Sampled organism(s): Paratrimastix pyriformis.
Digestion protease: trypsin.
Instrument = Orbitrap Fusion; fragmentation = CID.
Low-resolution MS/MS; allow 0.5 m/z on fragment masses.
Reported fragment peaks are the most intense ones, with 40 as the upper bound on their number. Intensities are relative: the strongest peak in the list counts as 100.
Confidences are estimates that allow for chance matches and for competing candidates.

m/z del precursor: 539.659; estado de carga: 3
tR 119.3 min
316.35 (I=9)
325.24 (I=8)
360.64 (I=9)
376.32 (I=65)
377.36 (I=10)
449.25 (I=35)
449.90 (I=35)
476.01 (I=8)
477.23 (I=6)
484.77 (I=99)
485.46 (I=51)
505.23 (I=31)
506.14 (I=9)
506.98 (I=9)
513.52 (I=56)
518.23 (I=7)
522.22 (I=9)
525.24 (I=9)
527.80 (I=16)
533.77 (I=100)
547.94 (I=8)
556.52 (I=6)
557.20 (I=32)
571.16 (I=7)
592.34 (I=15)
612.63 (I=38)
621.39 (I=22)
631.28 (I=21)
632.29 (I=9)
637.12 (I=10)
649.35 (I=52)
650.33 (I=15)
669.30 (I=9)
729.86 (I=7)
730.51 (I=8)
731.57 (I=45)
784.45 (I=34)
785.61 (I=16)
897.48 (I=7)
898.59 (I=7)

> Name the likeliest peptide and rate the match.
(tmt)-LNLVDLAGSEK(tmt)
Reliability: 0.99

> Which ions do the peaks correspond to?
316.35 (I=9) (unknown)
325.24 (I=8) (y4(2+))
360.64 (I=9) (y5(2+))
376.32 (I=65) (y1)
377.36 (I=10) (y1 iso1)
449.25 (I=35) (b6(2+))
449.90 (I=35) (unknown)
476.01 (I=8) (b7-H2O(2+))
477.23 (I=6) (unknown)
484.77 (I=99) (b7(2+))
485.46 (I=51) (unknown)
505.23 (I=31) (y2)
506.14 (I=9) (y2 iso1)
506.98 (I=9) (unknown)
513.52 (I=56) (b8(2+))
518.23 (I=7) (unknown)
522.22 (I=9) (unknown)
525.24 (I=9) (unknown)
527.80 (I=16) (unknown)
533.77 (I=100) (p-H2O(3+))
547.94 (I=8) (b9-H2O(2+))
556.52 (I=6) (unknown)
557.20 (I=32) (b9(2+))
571.16 (I=7) (unknown)
592.34 (I=15) (y3)
612.63 (I=38) (unknown)
621.39 (I=22) (b10(2+))
631.28 (I=21) (y4-H2O)
632.29 (I=9) (unknown)
637.12 (I=10) (unknown)
649.35 (I=52) (y4)
650.33 (I=15) (y4 iso1)
669.30 (I=9) (b4)
729.86 (I=7) (unknown)
730.51 (I=8) (unknown)
731.57 (I=45) (unknown)
784.45 (I=34) (b5)
785.61 (I=16) (b5 iso1)
897.48 (I=7) (b6)
898.59 (I=7) (unknown)

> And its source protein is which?
Kinesin protein (PAPYR_12826, A0ABQ8U5M9), residues 382 to 392.